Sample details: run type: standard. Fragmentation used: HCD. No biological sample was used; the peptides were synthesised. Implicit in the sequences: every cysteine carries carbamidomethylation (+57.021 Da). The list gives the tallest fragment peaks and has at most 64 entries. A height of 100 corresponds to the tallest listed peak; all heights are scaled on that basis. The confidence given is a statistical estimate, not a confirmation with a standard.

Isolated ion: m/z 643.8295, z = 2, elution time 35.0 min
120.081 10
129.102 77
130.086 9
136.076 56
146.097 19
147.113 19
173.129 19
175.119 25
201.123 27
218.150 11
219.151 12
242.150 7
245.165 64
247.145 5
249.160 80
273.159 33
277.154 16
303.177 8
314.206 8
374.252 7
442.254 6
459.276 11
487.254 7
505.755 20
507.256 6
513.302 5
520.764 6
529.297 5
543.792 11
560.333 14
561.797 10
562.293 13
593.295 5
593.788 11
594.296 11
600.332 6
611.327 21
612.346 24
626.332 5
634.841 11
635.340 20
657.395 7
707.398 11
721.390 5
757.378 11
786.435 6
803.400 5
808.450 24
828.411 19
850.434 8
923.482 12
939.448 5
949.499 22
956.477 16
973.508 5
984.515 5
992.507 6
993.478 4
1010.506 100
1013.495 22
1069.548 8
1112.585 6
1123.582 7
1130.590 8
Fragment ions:
y1 +R: 175.119
y3 +KA: 374.252
y4 +W: 560.333
y5 +F: 707.398
y6 +T: 808.450
y7 +D: 923.482
y8 +S: 1010.506
y8++: 505.755
y9 +I: 1123.582
y9++: 562.293
b2 +YI: 277.154
y8-H2O: 992.507
y8-NH3: 993.478
a2: 249.160
immonium F: 120.081
immonium Y: 136.076
Best match: YISDTFWKAR
Assignment confidence: 99%
Matched intensity: 38%
Backbone bonds with an ion: 8 of 9
Observed mass: 1285.644 Da